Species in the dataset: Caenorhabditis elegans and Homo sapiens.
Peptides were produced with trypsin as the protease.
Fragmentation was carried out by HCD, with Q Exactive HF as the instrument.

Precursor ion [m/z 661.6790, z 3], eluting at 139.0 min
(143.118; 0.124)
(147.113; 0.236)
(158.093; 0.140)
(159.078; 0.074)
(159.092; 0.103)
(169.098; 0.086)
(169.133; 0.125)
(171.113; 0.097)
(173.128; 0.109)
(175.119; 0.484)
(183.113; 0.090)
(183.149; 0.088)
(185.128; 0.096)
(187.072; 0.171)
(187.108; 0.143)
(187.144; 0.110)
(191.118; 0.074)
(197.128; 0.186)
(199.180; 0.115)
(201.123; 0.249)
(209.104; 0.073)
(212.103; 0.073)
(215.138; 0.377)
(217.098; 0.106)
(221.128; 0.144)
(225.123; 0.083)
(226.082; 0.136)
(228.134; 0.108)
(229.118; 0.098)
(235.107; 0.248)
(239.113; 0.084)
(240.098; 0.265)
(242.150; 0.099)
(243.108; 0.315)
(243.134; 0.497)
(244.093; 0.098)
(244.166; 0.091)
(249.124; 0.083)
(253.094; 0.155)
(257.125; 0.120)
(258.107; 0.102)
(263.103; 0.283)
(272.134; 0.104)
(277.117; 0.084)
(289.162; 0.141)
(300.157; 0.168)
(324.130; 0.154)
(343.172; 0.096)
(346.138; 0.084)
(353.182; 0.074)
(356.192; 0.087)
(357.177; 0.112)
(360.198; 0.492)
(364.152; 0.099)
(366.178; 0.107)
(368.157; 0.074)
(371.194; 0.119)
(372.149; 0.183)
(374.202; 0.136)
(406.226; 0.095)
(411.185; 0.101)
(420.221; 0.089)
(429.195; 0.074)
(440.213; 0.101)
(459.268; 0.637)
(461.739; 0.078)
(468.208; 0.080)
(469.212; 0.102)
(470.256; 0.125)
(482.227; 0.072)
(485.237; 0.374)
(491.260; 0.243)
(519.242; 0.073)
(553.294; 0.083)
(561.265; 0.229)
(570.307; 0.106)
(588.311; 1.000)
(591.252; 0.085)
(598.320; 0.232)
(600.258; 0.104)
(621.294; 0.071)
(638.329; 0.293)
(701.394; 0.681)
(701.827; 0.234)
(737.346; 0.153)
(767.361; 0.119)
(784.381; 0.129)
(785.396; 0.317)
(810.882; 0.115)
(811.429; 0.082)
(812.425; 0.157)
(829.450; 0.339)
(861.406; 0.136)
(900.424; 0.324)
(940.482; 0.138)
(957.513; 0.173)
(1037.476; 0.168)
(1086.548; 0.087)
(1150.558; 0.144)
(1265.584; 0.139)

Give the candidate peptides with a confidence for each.
IENQIGELEQQLEVANR
Assignment confidence: 99%
Also possible: none close

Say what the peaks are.
143.118 is internal-IG-CO | 158.093 is y1-NH3+ | 159.078 is internal-GE-CO | 171.113 is internal-IG | 175.119 is y1+ | 187.072 is internal-GE | 201.123 is internal-EV-CO | 215.138 is a2+ | 225.123 is b2-H2O+ | 226.082 is internal-EN-H2O | 229.118 is internal-EV | 240.098 is internal-EQ-H2O | 242.150 is internal-QI | 243.108 is internal-NQ | 243.134 is b2+ | 244.093 is internal-EN | 257.125 is internal-QQ | 258.107 is internal-EQ | 272.134 is y2-NH3+ | 289.162 is y2+ | 300.157 is internal-IGE | 343.172 is y3-NH3+ | 353.182 is internal-LEQ-H2O | 356.192 is internal-NQI | 357.177 is b3+ | 360.198 is y3+ | 371.194 is internal-LEQ | 372.149 is internal-ENQ | 406.226 is y7-H2O++ | 459.268 is y4+ | 468.208 is b4-NH3+ | 470.256 is y8-H2O++ | 485.237 is b4+ | 588.311 is y5+ | 598.320 is b5+ | 701.394 is y6+ | 767.361 is b7-NH3+ | 784.381 is b7+ | 812.425 is y7-NH3+ | 829.450 is y7+ | 940.482 is y8-NH3+ | 957.513 is y8+ | 1086.548 is y9+